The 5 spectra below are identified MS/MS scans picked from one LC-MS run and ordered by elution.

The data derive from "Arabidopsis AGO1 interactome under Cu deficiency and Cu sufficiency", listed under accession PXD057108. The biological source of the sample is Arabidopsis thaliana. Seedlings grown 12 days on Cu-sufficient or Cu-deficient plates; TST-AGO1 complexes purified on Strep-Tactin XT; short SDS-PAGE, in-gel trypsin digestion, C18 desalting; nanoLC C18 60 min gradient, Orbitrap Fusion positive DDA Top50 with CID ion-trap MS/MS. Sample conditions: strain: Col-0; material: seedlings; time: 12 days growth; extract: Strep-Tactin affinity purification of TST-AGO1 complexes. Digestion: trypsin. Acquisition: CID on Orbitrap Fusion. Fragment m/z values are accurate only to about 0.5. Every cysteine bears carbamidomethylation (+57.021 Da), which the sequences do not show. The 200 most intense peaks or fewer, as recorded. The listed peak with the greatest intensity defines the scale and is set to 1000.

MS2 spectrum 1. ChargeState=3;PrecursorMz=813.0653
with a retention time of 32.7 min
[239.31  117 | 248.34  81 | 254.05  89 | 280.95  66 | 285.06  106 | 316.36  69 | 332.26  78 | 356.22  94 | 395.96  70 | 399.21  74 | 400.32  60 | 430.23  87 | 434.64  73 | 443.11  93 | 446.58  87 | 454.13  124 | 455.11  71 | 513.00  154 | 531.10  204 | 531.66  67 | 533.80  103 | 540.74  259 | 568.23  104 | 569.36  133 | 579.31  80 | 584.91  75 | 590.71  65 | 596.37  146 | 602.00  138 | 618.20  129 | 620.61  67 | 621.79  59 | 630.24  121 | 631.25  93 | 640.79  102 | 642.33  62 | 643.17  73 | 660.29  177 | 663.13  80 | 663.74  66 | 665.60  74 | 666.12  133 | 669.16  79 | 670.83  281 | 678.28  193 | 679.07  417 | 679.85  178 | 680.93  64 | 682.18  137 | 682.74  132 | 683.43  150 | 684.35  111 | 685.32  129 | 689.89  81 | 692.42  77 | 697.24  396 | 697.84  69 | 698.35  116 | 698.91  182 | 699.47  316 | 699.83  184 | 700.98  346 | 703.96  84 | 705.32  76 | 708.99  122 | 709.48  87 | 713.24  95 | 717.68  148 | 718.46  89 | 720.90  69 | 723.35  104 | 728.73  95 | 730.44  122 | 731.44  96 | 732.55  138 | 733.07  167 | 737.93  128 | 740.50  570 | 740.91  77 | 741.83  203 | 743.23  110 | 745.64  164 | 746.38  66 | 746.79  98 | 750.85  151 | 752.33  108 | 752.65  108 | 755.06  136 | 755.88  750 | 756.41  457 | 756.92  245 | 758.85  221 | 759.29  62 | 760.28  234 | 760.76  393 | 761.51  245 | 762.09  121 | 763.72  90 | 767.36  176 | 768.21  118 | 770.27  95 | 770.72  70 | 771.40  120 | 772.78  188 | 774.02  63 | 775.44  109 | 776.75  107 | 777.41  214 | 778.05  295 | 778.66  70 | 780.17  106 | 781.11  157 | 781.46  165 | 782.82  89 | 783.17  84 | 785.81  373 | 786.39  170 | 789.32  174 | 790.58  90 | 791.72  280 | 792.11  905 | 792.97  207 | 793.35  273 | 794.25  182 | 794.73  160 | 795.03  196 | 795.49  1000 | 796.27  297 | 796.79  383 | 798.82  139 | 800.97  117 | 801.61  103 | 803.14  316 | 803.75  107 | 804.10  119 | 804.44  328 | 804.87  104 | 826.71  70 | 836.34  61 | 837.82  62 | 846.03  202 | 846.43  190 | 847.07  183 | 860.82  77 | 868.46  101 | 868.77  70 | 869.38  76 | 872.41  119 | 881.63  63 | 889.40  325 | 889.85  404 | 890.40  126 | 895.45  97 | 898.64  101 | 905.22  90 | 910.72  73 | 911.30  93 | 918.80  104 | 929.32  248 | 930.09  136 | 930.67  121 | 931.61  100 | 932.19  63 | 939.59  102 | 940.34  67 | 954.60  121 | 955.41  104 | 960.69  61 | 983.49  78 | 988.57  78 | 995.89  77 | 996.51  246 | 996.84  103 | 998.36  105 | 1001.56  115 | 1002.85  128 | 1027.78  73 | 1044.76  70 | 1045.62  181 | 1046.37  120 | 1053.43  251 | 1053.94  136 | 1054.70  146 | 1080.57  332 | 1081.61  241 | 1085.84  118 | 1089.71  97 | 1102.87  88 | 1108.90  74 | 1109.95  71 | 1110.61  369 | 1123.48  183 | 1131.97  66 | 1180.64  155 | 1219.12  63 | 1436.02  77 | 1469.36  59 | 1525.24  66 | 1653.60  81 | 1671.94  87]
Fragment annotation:
b3 332.26
y4 531.10
y5 630.24
b6-H2O 642.33
b6 660.29
b12(2+) 679.07
y12(2+) 733.07
y19(3+) 740.50
y6 767.36
b14(2+) 785.81
y14(2+) 846.03
y7 868.46
y15(2+) 889.85
y8 983.49
y18(2+) 1053.43
y9 1080.57
y9+i 1081.61
b20(2+) 1131.97
Interpretation: M[Oxidation]AIDNVSPEKQQPDTHVVQER
Probability: 0.90
Alternative assignments: none close
Matched intensity: 13% | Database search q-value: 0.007

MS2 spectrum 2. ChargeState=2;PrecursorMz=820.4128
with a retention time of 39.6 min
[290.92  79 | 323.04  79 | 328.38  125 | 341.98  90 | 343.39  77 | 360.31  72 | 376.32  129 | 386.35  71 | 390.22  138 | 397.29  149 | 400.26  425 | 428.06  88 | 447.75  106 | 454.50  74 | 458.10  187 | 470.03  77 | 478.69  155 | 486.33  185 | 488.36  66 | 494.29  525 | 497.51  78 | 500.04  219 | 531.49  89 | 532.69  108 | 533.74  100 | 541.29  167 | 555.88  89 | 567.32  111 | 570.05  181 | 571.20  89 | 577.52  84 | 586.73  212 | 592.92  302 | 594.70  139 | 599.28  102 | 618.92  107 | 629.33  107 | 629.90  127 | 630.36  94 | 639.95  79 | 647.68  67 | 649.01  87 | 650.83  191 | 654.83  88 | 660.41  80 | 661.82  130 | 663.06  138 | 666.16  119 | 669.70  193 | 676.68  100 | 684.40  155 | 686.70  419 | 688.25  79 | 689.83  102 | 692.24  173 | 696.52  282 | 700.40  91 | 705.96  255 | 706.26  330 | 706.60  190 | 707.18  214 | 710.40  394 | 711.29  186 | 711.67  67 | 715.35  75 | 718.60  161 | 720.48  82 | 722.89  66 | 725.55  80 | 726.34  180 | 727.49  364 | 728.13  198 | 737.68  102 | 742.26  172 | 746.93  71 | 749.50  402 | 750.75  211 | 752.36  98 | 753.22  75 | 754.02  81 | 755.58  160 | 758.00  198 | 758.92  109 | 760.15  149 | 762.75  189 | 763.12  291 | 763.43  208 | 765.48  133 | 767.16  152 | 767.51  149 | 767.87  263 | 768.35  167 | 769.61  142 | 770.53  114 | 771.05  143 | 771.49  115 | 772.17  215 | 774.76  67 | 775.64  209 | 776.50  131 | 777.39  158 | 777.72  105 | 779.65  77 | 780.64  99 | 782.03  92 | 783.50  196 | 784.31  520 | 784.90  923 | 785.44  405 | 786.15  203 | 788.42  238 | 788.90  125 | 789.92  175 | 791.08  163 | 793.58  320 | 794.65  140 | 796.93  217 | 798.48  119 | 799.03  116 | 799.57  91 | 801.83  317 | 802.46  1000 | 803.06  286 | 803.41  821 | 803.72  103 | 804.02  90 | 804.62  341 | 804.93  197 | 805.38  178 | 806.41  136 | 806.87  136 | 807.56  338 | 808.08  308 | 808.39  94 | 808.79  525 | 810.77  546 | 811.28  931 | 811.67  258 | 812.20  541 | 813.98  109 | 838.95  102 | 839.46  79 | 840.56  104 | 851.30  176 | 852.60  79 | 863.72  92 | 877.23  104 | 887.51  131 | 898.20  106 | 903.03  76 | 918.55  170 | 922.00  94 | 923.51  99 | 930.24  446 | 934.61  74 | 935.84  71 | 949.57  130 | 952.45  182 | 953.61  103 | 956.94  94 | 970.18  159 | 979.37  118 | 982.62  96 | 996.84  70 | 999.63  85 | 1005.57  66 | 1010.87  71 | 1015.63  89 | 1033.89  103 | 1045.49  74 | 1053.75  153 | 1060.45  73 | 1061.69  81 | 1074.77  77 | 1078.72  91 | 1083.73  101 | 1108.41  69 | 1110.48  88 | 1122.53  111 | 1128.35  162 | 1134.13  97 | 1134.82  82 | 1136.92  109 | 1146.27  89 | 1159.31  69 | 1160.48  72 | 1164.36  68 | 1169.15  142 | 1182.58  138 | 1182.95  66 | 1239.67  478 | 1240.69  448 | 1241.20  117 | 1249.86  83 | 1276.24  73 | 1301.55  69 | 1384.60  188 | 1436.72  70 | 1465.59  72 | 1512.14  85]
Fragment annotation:
b4 343.39
y3 397.29
b5 458.10
y4 494.29
b7 688.25
y6 710.40
y6+i 711.29
prec-H2O(2+) 811.28
y7 839.46
b9 930.24
y8-H2O 934.61
y8 952.45
y8+i 953.61
y9 1053.75
y10 1182.58
y12 1384.60
Interpretation: VGVSDETLESEPLHK
Probability: 0.90
Alternative assignments: none close
Matched intensity: 11% | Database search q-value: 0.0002

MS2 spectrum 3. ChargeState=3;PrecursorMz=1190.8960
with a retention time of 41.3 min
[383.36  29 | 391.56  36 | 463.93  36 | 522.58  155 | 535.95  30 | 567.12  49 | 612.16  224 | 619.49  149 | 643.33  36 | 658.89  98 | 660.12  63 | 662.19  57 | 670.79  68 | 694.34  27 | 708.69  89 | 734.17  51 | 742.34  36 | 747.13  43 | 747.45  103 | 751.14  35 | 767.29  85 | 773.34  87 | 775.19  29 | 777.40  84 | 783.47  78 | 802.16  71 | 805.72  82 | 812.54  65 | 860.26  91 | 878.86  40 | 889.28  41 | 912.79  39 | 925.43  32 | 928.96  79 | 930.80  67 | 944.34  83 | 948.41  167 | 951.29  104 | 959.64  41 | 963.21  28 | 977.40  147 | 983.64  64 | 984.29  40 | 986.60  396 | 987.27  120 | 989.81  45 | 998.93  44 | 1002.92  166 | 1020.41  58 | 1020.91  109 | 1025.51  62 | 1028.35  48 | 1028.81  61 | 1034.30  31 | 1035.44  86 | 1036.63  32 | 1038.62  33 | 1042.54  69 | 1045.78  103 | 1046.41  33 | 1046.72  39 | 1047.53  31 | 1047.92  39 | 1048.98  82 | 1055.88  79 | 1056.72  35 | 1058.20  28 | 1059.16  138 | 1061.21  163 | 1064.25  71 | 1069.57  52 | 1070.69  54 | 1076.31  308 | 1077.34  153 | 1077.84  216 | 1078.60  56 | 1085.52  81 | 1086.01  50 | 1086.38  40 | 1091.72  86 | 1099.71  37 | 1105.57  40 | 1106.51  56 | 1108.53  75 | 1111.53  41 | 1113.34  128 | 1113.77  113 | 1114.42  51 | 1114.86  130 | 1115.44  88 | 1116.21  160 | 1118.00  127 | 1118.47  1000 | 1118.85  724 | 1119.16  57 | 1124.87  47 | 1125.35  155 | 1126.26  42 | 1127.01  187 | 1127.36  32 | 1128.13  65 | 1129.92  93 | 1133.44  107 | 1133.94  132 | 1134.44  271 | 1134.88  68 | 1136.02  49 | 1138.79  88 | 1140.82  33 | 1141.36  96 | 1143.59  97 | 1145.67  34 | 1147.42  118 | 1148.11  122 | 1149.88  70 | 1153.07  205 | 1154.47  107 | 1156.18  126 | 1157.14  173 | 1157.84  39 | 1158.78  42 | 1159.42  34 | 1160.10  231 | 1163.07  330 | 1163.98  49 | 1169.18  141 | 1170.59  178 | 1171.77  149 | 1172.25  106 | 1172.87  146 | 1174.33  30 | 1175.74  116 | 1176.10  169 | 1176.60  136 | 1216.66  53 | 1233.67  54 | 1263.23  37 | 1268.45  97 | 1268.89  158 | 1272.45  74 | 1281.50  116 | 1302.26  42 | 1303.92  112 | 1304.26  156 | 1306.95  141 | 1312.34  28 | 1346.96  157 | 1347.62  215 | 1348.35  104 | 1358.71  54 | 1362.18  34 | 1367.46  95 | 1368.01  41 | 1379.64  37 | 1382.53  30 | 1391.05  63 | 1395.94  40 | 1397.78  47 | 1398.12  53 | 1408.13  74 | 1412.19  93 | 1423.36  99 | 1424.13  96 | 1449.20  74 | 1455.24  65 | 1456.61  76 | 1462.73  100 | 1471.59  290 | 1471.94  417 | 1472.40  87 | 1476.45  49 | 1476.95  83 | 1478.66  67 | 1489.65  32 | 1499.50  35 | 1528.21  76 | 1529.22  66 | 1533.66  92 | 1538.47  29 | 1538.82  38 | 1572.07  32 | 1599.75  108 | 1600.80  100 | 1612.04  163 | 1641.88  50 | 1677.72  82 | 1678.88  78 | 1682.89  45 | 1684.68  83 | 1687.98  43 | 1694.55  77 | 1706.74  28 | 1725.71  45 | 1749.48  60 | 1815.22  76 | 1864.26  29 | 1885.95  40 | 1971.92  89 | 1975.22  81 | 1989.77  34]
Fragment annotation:
y5 619.49
b8 777.40
y9 959.64
y20(2+) 986.60
b22(2+) 1048.98
b12-H2O 1115.44
y34(3+) 1118.47
b12 1133.44
y35(3+) 1147.42
y11 1175.74
y25(2+) 1268.45
y26(2+) 1303.92
b27(2+) 1306.95
y27(2+) or a14 1347.62
y28(2+) 1397.78
b30(2+) 1412.19
b15 1462.73
y29(2+) 1471.59
b31(2+) 1476.95
b16 or y32(2+) 1599.75
y20 1971.92
Interpretation: MSPGGSIFTSAPNQSHPPGSASDKGESGPGEPPHLR
Probability: 0.90
Alternative assignments: none close
Matched intensity: 19% | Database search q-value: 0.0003

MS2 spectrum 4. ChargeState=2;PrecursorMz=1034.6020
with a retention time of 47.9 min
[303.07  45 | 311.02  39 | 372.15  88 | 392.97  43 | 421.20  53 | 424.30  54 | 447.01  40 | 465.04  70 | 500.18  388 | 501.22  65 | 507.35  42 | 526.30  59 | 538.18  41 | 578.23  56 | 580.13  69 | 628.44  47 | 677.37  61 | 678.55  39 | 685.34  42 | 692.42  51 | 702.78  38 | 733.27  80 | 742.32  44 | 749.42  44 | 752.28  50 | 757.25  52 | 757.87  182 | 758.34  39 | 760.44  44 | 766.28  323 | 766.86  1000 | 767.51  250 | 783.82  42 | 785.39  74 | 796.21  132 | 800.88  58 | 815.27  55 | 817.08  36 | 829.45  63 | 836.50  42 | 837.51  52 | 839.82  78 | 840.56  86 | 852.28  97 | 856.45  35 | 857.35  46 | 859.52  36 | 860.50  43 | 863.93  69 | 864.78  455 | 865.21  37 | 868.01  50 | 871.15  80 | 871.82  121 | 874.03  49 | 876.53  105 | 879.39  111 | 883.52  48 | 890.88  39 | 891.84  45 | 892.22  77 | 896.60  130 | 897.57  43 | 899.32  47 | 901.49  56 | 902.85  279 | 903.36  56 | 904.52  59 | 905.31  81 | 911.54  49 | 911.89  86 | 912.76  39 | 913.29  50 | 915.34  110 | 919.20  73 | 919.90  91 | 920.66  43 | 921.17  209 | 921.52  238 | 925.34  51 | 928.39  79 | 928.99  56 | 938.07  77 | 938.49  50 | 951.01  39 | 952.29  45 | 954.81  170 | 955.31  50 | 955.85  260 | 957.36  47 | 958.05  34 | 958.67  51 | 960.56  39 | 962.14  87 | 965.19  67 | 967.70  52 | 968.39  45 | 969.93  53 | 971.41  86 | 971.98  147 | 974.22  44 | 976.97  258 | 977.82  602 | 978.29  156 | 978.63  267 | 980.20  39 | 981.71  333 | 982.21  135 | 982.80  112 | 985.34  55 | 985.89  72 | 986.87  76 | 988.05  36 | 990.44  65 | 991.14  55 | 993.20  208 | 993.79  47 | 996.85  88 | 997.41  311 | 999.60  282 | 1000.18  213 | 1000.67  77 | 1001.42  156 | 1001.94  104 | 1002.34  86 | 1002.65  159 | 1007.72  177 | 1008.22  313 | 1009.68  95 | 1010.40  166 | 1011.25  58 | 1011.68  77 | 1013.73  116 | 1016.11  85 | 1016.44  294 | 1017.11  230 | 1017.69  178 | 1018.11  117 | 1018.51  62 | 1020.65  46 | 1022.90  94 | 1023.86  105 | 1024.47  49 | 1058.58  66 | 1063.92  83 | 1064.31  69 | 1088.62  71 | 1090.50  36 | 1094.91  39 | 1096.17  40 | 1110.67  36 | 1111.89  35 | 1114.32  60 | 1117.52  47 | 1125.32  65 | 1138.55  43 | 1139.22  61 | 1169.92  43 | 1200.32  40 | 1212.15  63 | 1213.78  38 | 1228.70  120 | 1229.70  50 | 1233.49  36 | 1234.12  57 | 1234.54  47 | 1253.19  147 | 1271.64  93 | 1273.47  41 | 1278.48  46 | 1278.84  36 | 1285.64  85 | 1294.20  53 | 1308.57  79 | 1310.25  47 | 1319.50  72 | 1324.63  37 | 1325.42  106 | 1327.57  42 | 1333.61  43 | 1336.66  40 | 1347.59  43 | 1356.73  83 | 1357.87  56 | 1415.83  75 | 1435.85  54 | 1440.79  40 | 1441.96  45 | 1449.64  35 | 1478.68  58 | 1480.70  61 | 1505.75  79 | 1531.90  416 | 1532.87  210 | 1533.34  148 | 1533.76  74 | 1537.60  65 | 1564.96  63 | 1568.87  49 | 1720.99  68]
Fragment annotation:
b4-NH3 421.20
y4 500.18
y4+i 501.22
y5 628.44
y14(2+) 766.86
y7 840.56
b8 859.52
y16(2+) 864.78
y17(2+) 921.17
y18(2+) 977.82
b10 1013.73
b12 1228.70
b12+i 1229.70
b14 1440.79
b14+i 1441.96
y14 1531.90
y14+i 1532.87
b15 1568.87
Interpretation: INLPVPPQGPSQVIKPQQK
Probability: 0.90
Alternative assignments: none close
Matched intensity: 21% | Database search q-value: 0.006

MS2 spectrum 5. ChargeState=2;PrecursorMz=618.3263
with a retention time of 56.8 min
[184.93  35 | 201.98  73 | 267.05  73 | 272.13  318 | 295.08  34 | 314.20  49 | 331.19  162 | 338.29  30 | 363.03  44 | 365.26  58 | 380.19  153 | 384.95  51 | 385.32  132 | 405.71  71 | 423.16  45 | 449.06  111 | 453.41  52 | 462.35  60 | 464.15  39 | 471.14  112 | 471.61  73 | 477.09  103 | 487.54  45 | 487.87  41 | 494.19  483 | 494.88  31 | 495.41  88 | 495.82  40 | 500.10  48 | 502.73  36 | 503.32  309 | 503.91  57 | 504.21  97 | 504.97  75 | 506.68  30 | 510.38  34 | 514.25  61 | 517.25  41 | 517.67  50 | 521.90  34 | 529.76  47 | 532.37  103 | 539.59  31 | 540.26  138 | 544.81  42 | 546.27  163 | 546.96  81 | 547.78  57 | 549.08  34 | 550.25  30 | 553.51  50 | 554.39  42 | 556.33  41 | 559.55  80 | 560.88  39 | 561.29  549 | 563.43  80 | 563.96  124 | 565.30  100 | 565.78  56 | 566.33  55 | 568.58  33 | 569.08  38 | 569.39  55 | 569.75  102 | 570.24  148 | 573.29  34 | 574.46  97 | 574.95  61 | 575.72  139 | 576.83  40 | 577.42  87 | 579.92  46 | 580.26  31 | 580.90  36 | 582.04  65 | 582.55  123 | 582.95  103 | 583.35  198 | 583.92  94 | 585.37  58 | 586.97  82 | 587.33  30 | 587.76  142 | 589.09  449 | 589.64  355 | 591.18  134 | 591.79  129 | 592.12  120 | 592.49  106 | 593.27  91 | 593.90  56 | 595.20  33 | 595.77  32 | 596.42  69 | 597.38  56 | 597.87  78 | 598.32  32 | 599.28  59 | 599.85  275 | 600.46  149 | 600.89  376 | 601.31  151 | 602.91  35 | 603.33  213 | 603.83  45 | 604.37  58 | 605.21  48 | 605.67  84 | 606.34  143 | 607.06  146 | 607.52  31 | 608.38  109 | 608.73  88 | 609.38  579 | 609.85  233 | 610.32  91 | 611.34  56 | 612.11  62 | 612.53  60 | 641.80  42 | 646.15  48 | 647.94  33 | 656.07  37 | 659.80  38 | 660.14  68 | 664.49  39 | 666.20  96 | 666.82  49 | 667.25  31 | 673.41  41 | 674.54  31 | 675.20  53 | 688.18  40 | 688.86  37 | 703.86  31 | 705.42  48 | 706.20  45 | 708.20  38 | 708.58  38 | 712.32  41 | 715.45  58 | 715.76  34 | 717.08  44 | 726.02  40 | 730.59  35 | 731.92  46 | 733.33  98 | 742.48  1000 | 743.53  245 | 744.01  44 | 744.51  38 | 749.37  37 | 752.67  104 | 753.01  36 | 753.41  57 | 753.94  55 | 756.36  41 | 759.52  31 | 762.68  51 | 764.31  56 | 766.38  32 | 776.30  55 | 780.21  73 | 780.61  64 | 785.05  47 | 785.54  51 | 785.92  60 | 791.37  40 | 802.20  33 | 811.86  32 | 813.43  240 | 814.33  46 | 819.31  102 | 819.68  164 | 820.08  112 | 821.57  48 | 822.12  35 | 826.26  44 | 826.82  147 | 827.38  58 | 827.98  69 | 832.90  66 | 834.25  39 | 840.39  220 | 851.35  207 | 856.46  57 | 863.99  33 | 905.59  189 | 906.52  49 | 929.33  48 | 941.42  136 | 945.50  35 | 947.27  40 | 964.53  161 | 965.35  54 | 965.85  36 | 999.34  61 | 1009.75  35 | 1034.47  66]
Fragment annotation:
y2 272.13
b3 331.19
y3 385.32
b4-NH3 477.09
b4 494.19
y4 532.37
b5-H2O 573.29
b5 591.18
prec-H2O(2+) 609.38
y6 742.48
y6+i 743.53
b7 851.35
y7 905.59
y7+i 906.52
b8 964.53
b8+i 965.35
Interpretation: SNEYPLFIPR
Probability: 0.99
Alternative assignments: none close
Matched intensity: 22% | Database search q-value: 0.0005